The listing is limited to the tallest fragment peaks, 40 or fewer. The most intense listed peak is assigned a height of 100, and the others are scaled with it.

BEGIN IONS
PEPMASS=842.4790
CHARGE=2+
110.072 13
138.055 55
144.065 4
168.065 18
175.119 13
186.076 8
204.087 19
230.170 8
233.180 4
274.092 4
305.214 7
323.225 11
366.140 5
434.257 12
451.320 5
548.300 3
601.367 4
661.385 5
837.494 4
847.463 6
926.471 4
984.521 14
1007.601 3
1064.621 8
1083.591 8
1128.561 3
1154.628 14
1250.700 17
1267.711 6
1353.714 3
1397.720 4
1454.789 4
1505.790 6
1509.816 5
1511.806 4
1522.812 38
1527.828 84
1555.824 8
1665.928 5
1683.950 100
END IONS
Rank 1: [TMTpro]-EWGGLHVAILER
Confidence in the match: 99%
Close rivals: nothing close
Modifications: a TMTpro tag on the N-terminus; Monoisotopic mass: 1682.9429 Da; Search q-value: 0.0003; Source protein: Plectin isoform X1 (LOC103048428, A0A9F3QTW4); Protein positions: 372-383
What each peak is: immonium H (110.072), y1 (175.119), whole tag (305.214), b1 (434.257), y5 (601.367), y7 (837.494), b5 (847.463), b6 (984.521), y9 (1007.601), y10 (1064.621), b7 (1083.591), b8 (1154.628), y11 (1250.700), b9 (1267.711), precursor (1683.950)

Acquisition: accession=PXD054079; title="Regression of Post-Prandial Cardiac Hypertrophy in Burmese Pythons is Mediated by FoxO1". Sample species: Python bivittatus. For digestion, trypsin was used. Data were collected on Q Exactive HF-X. Fragment peaks have been charge-reduced to 1+ wherever their charge could be determined.